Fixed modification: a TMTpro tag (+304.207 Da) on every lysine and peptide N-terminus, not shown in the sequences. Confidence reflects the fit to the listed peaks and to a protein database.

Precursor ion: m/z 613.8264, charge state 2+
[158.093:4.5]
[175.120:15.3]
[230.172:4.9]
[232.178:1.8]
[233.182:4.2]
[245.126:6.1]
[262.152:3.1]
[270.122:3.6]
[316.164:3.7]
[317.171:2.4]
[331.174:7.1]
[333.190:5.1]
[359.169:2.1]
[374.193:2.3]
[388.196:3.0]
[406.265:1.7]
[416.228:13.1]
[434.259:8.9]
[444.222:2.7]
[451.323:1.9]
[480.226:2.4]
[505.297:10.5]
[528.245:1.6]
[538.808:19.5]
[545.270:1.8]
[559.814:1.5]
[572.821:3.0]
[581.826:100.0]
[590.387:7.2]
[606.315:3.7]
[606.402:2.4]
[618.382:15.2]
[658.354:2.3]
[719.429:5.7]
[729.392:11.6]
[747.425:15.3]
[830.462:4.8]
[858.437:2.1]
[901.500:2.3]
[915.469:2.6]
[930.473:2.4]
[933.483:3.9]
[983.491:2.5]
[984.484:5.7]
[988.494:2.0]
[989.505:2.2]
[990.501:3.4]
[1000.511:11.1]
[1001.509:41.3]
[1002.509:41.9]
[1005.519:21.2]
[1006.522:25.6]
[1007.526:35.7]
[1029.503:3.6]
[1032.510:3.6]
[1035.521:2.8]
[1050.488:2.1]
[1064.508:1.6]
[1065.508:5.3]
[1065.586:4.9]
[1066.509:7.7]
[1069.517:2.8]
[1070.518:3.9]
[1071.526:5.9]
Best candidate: EAIEM[Oxidation]ASR (90%) / EALEM[Oxidation]ASR (5%)
Modifications: oxidation on M5 | Chemical formula: C44[13C]7H88N12[15N]2O18S | Theoretical neutral mass: 1225.6297 Da | Mass error: +6.9 ppm | Backbone bonds with an ion: 7 of 7 | Order not shown by the fragments: none
Ion assignments (first sequence): 175.12 [y1] | 262.15 [y2] | 333.19 [y3] | 480.23 [y4] | 434.26 [b1] | 505.30 [b2] | 618.38 [b3] | 747.43 [b4] | 158.09 [y1-NH3] | 245.13 [y2-NH3] | 316.16 [y3-NH3] | 416.23 [y4-CH4SO] | 545.27 [y5-CH4SO] | 658.35 [y6-CH4SO] | 729.39 [y7-CH4SO] | 388.20 [y7-H2O^2] | 830.46 [b5-CH4SO] | 901.50 [b6-CH4SO] | 406.27 [a1] | 590.39 [a3] | 719.43 [a4] | 581.83 [prec-CH4SO^2]

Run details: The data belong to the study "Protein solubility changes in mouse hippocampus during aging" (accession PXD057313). The sample derives from Mus musculus. Experimental condition: run type: fraction series; material: hippocampus; fraction: 27. Cleaved with trypsin. The fragmentation method was HCD, and the measurements were made on Orbitrap Exploris 480.